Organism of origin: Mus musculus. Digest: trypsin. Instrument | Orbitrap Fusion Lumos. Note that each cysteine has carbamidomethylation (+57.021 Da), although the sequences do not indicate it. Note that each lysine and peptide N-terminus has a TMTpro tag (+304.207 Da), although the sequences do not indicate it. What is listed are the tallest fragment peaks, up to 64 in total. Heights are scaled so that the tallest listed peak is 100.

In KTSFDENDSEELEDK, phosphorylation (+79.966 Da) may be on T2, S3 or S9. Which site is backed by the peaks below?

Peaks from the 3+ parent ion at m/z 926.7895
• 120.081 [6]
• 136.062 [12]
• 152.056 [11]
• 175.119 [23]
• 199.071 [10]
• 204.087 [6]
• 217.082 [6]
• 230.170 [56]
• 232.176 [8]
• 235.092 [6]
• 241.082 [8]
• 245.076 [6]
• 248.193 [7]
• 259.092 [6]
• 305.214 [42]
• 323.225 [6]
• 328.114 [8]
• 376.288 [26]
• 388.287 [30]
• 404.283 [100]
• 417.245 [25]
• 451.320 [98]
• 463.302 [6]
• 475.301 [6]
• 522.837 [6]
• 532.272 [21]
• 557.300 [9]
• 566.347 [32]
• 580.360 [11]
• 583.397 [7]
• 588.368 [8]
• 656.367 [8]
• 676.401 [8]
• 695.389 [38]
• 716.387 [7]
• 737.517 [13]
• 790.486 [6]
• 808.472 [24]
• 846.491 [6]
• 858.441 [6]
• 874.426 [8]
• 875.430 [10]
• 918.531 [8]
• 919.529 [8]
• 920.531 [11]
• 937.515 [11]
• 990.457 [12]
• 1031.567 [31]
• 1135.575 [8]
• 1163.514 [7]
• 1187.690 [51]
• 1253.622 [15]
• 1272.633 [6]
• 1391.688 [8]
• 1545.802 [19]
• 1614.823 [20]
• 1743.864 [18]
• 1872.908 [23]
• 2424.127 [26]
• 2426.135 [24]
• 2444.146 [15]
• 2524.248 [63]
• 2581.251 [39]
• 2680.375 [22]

Localization to S9 is in line with b3²⁺ at 463.302, b5 at 1187.690 and b8 at 1545.802; localization to S3 is not. The assignment to S9 agrees with b3²⁺ at 463.302, b5 at 1187.690 and b8 at 1545.802, while the assignment to T2 does not. Modified at S9: KTSFDENDS[+79.9663]EELEDK.

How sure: 0.99
Annotation: imm. F 120.081 | cleaved tag 305.214 | y1 451.320 | b3²⁺ 463.302 | y2 566.347 | y3 695.389 | b1 737.517 | y4 808.472 | y5 937.515 | y7-H3PO4 1135.575 | b5 1187.690 | b8 1545.802 | b9-H3PO4 1614.823 | b10-H3PO4 1743.864 | b11-H3PO4 1872.908